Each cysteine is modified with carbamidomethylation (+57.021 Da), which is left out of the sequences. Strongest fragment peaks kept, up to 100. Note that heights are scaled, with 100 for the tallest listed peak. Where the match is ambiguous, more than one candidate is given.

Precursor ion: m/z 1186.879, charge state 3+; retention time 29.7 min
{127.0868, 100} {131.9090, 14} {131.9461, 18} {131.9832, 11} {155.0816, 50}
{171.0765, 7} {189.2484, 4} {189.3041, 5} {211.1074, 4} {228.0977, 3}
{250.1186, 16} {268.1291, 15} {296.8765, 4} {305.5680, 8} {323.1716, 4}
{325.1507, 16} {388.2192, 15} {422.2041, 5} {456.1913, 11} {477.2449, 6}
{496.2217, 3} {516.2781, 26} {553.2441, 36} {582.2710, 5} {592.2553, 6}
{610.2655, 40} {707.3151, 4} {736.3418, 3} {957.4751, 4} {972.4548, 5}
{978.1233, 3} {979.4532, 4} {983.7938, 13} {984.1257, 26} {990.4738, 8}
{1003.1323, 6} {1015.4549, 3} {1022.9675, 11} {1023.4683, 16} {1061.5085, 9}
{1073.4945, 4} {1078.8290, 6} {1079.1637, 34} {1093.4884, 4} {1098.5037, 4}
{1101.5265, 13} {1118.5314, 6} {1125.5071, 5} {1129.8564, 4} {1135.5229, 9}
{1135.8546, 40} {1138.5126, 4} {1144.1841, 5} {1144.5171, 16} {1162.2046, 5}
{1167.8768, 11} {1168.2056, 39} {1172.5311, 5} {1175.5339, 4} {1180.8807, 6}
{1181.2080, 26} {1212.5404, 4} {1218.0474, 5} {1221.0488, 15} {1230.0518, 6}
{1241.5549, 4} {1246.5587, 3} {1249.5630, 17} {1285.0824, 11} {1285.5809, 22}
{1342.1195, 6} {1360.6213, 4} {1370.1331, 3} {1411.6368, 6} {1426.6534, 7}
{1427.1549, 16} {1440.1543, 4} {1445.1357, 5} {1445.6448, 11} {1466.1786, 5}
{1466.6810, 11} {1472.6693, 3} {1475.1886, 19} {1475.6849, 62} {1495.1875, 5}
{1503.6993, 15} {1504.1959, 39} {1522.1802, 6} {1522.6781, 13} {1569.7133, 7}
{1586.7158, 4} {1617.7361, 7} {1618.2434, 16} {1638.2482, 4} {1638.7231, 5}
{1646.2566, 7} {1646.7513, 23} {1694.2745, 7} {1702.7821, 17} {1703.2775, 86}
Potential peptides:
  GPP[+15.9949]GPMGPP[+15.9949]GLAGPP[+15.9949]GESGREGSP[+15.9949]GAEGSP[+15.9949]GRDGAP[+15.9949]GAK 70%
Neutral mass: 3557.615 Da
Assignments: a2 at 127.0868 | b2 at 155.0816 | internal-P[+15.9949]G at 171.0765 | internal-PP[+15.9949] at 211.1074 | b3-H2O at 250.1186 | b3 at 268.1291 | b4 at 325.1507 | y4 at 388.2192 | b5 at 422.2041 | internal-P[+15.9949]GPMG at 456.1913 | internal-PP[+15.9949]GPM at 496.2217 | y6 at 516.2781 | b6 at 553.2441 | a7 at 582.2710 | b7-H2O at 592.2553 | b7 at 610.2655 | b8 at 707.3151 | y16 2+ at 736.3418 | y10 at 957.4751 | b21 2+ at 972.4548 | y21 2+ at 979.4532 | b11 at 990.4738 | y22 2+ at 1022.9675 | y22 2+ M+1 at 1023.4683 | b12 at 1061.5085 | y12 at 1101.5265 | b13 at 1118.5314 | y37 3+ at 1135.5229 | y38 3+ at 1167.8768 | y38 3+ M+1 at 1168.2056 | y25 2+ at 1172.5311 | precursor-H2O 3+ at 1180.8807 | precursor-NH3 3+ at 1181.2080 | y26 2+ at 1221.0488 | y27 2+ at 1249.5630 | y28 2+ at 1285.0824 | y28 2+ M+1 at 1285.5809 | y30 2+ at 1370.1331 | y31 2+ at 1426.6534 | y31 2+ M+1 at 1427.1549 | y32-H2O 2+ at 1466.1786 | y32-NH3 2+ at 1466.6810 | y32 2+ at 1475.1886 | y32 2+ M+1 at 1475.6849 | y33-NH3 2+ at 1495.1875 | y33 2+ at 1503.6993 | y33 2+ M+1 at 1504.1959 | b33 2+ at 1522.1802 | b33 2+ M+1 at 1522.6781 | y35 2+ at 1617.7361 | y35 2+ M+1 at 1618.2434 | y36 2+ at 1646.2566 | y36 2+ M+1 at 1646.7513 | y37-NH3 2+ at 1694.2745 | y37 2+ at 1702.7821

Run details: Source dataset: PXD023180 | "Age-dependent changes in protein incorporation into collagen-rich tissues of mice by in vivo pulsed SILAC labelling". Taxonomy: Mus musculus. Sample conditions: treatment: pulsed SILAC heavy lysine diet. Protein cleavage by trypsin. The peptide ions were fragmented by HCD.